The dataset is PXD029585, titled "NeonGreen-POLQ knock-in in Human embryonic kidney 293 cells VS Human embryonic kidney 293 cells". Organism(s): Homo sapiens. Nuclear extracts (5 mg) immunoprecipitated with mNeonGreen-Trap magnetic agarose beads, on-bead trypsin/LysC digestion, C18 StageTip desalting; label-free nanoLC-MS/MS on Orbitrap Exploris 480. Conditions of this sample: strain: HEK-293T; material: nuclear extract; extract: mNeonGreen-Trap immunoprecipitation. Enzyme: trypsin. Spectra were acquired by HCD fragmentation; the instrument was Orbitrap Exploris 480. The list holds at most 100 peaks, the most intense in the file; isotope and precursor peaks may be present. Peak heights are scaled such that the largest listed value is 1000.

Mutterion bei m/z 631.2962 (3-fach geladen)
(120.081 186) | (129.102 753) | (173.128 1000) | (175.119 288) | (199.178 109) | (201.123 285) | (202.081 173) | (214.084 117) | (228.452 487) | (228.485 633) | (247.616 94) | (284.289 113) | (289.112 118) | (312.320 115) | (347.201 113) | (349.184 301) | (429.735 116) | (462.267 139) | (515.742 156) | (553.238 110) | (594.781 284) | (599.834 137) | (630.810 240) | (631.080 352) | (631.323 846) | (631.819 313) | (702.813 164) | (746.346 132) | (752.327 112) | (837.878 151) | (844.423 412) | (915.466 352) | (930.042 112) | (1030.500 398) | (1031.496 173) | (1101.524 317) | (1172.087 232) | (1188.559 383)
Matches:
1. SLSNSSGASADAGSTHISSR | 0.90
Cleavages seen: 9 of 19; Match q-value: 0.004; Species: Homo sapiens; Observed mass: 1890.867 Da; Order not fixed by the main ion series: S1-L2, S3-A8, G13-H16
Identified fragments:
- y1 +R, 175.119
- y3 +SS, 349.184
- y4 +I, 462.267
- y8, 844.423
- y9 +A, 915.466
- y10 +D, 1030.500
- y10++, 515.742
- y11 +A, 1101.524
- y12 +S, 1188.559
- y12++, 594.781
- b2 +SL, 201.123
- y18-NH3++, 837.878
- a2, 173.128
- int. SN, 202.081
- int. SNS, 289.112
- y10 M+1, 1031.496